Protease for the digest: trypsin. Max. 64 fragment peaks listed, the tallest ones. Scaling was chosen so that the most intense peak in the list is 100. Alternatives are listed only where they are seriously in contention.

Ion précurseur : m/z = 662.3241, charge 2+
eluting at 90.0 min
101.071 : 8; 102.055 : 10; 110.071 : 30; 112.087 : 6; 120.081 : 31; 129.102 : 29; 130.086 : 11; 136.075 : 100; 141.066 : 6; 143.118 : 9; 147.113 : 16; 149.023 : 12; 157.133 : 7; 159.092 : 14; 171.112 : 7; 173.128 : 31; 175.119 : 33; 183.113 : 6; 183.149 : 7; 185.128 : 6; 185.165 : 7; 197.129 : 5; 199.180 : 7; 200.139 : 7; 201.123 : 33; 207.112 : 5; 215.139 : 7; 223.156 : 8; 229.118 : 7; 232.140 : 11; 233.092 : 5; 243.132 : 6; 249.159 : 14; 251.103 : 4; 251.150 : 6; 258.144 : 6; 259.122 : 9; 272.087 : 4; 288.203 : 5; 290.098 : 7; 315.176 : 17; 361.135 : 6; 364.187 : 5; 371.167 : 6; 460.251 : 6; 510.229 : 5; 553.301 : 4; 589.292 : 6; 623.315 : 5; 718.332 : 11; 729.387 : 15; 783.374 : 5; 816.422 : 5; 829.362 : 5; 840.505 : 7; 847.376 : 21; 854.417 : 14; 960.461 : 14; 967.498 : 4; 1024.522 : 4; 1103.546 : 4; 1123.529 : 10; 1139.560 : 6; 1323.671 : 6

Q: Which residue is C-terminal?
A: Residue: arginine (R).

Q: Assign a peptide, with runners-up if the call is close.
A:
- SLYIEEEVEGR	99%

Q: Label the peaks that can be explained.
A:
y1	175.119
y2	232.140
y4	460.251
y5	589.292
y6	718.332
y7	847.376
y8	960.461
y9	1123.529
b2	201.123
b3	364.187
y7-18	829.362
b2-18	183.113
a2	173.128
immonium E	102.055
immonium R-17	112.087
immonium Y	136.075